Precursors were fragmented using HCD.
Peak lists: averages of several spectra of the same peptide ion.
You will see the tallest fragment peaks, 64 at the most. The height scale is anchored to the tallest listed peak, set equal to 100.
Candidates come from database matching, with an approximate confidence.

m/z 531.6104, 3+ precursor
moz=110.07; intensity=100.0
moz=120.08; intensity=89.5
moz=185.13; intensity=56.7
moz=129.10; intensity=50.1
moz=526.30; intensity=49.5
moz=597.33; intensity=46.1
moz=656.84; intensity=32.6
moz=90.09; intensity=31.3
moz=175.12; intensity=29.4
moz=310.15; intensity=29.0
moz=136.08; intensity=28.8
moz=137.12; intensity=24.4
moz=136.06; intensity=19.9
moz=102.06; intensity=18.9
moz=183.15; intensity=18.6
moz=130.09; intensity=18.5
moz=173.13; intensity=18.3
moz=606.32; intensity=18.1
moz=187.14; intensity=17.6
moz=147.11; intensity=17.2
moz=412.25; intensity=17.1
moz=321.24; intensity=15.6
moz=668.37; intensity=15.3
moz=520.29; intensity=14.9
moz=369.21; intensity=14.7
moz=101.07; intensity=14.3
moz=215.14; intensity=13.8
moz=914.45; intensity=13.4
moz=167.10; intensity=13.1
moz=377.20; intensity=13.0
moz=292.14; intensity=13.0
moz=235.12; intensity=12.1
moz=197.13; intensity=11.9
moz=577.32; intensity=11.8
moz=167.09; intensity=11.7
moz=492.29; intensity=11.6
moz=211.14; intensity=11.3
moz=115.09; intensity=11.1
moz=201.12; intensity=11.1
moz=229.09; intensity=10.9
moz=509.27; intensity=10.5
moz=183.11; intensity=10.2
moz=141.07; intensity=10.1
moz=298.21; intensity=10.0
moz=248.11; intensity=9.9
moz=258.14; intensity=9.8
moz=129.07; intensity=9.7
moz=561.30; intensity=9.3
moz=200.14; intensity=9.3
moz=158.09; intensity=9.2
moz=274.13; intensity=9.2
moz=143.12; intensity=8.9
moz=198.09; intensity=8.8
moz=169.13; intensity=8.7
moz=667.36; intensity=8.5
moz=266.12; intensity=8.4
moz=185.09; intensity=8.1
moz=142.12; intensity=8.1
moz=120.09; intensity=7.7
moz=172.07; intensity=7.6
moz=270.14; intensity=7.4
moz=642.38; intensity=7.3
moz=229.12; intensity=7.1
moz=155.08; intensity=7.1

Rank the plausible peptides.
ATHPIFSGNAANNLR(+10.01) - confident

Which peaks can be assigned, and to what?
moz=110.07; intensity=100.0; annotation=imm H
moz=120.08; intensity=89.5; annotation=imm F
moz=185.13; intensity=56.7; annotation=y1
moz=129.10; intensity=50.1; annotation=unknown
moz=526.30; intensity=49.5; annotation=y4
moz=597.33; intensity=46.1; annotation=y5
moz=656.84; intensity=32.6; annotation=unknown
moz=90.09; intensity=31.3; annotation=unknown
moz=175.12; intensity=29.4; annotation=unknown
moz=310.15; intensity=29.0; annotation=b3
moz=136.08; intensity=28.8; annotation=unknown
moz=137.12; intensity=24.4; annotation=unknown
moz=136.06; intensity=19.9; annotation=unknown
moz=102.06; intensity=18.9; annotation=unknown
moz=183.15; intensity=18.6; annotation=unknown
moz=130.09; intensity=18.5; annotation=unknown
moz=173.13; intensity=18.3; annotation=unknown
moz=606.32; intensity=18.1; annotation=unknown
moz=187.14; intensity=17.6; annotation=unknown
moz=147.11; intensity=17.2; annotation=unknown
moz=412.25; intensity=17.1; annotation=y3
moz=321.24; intensity=15.6; annotation=unknown
moz=668.37; intensity=15.3; annotation=y6
moz=520.29; intensity=14.9; annotation=b5
moz=369.21; intensity=14.7; annotation=unknown
moz=101.07; intensity=14.3; annotation=unknown
moz=215.14; intensity=13.8; annotation=unknown
moz=914.45; intensity=13.4; annotation=unknown
moz=167.10; intensity=13.1; annotation=unknown
moz=377.20; intensity=13.0; annotation=unknown
moz=292.14; intensity=13.0; annotation=b3-H2O
moz=235.12; intensity=12.1; annotation=unknown
moz=197.13; intensity=11.9; annotation=unknown
moz=577.32; intensity=11.8; annotation=unknown
moz=167.09; intensity=11.7; annotation=unknown
moz=492.29; intensity=11.6; annotation=a5
moz=211.14; intensity=11.3; annotation=unknown
moz=115.09; intensity=11.1; annotation=unknown
moz=201.12; intensity=11.1; annotation=unknown
moz=229.09; intensity=10.9; annotation=unknown
moz=509.27; intensity=10.5; annotation=y4-NH3
moz=183.11; intensity=10.2; annotation=unknown
moz=141.07; intensity=10.1; annotation=unknown
moz=298.21; intensity=10.0; annotation=y2
moz=248.11; intensity=9.9; annotation=unknown
moz=258.14; intensity=9.8; annotation=unknown
moz=129.07; intensity=9.7; annotation=unknown
moz=561.30; intensity=9.3; annotation=unknown
moz=200.14; intensity=9.3; annotation=unknown
moz=158.09; intensity=9.2; annotation=unknown
moz=274.13; intensity=9.2; annotation=unknown
moz=143.12; intensity=8.9; annotation=unknown
moz=198.09; intensity=8.8; annotation=unknown
moz=169.13; intensity=8.7; annotation=unknown
moz=667.36; intensity=8.5; annotation=b6
moz=266.12; intensity=8.4; annotation=unknown
moz=185.09; intensity=8.1; annotation=unknown
moz=142.12; intensity=8.1; annotation=unknown
moz=120.09; intensity=7.7; annotation=unknown
moz=172.07; intensity=7.6; annotation=unknown
moz=270.14; intensity=7.4; annotation=unknown
moz=642.38; intensity=7.3; annotation=unknown
moz=229.12; intensity=7.1; annotation=unknown
moz=155.08; intensity=7.1; annotation=b2-H2O

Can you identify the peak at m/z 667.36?
The peak at m/z 667.36 is the ion b6, which here means the first 6 residues (ATHPIF), charge 1+.

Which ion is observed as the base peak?
The m/z 110.07 peak is imm H, meaning the immonium ion of histidine.

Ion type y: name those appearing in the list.
y1, y2, y3, y4, y5 and y6.

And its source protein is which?
Ribose-phosphate pyrophosphokinase (prs, P0A717), residues 248 to 262.